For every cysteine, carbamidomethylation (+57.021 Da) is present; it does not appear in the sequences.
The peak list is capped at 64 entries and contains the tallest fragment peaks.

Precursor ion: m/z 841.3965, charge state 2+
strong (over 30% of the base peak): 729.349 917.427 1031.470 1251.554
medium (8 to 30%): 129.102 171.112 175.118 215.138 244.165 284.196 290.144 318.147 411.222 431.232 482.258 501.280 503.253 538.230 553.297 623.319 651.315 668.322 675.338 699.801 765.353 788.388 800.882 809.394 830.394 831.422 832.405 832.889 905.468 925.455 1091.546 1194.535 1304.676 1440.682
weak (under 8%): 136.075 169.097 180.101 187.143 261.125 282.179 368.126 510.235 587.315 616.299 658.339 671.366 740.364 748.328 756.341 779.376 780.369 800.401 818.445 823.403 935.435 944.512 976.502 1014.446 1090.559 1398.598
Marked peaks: 175.118 y1+ +R; 290.144 y2+ +D; 503.253 y4+ +NV; 729.349 y6+ +PE; 830.394 y7+ +T; 917.427 y8+ +S; 1031.470 y9+ +N; 1194.535 y10+ +Y; 1251.554 y11+ +G; 1398.598 y12+ +M[Oxidation]; 699.801 y12++; 756.341 y13++ +L; 171.112 b2+ +IG; 284.196 b3+ +L; 431.232 b4+ +M[Oxidation]; 651.315 b6+ +GY; 765.353 b7+ +N; 1014.446 y9-NH3+; 587.315 b6-CH4SO+; 748.328 b7-NH3+; 788.388 b8-CH4SO+; 623.319 a6+; 809.394 prec-CH4SO++; 261.125 internal LM[Oxidation]; 318.147 internal GLM[Oxidation]; 368.126 internal M[Oxidation]GY; 136.075 immonium Y
Possible sequences:
1. IGLM[Oxidation]GYNSTPENVDR | 99%
Modified residues: oxidation on M4 | Monoisotopic mass: 1680.7777 Da | Bonds covered: 11 of 14

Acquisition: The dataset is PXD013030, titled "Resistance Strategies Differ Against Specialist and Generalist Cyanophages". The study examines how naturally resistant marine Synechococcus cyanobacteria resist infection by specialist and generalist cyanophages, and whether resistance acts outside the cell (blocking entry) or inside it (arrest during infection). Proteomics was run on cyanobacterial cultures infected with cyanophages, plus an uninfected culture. Experimental condition: organism: Synechococcus; treatment: cyanophage infection. The enzyme used for digestion was trypsin. Tandem mass spectra were obtained on Q Exactive by means of HCD fragmentation.